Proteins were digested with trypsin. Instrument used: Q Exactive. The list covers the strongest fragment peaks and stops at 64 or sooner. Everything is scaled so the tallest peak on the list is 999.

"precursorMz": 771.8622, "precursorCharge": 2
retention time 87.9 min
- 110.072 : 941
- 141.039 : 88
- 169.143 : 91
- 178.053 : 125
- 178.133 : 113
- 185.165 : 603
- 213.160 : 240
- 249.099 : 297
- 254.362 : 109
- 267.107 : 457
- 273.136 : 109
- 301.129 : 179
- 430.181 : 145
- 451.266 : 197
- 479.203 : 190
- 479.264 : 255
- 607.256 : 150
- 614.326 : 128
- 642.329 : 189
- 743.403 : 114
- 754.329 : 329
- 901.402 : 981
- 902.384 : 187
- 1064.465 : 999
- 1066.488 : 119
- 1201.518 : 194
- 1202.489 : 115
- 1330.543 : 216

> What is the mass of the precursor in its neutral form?
That works out to 1541.710 Da: (m/z − 1.00728) × 2.

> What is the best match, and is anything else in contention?
LVEHYFFQC[+57.0215]SRG
Reliability: very strong, 99%

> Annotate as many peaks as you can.
y4: 479.203
y5 +Q: 607.256
y6 +F: 754.329
y7 +F: 901.402
y8 +Y: 1064.465
y9 +H: 1201.518
y10 +E: 1330.543
b2 +LV: 213.160
b4 +EH: 479.264
b5 +Y: 642.329
a2: 185.165
a4: 451.266
a5: 614.326
int EH-18: 249.099
int EH: 267.107
int HY-28: 273.136
int HY: 301.129
immonium H: 110.072

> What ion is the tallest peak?
The signal at m/z 1064.465 is annotated y8: the last 8 residues (YFFQCSRG), charge 1+.

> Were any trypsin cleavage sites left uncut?
Total missed: 1 (after R11).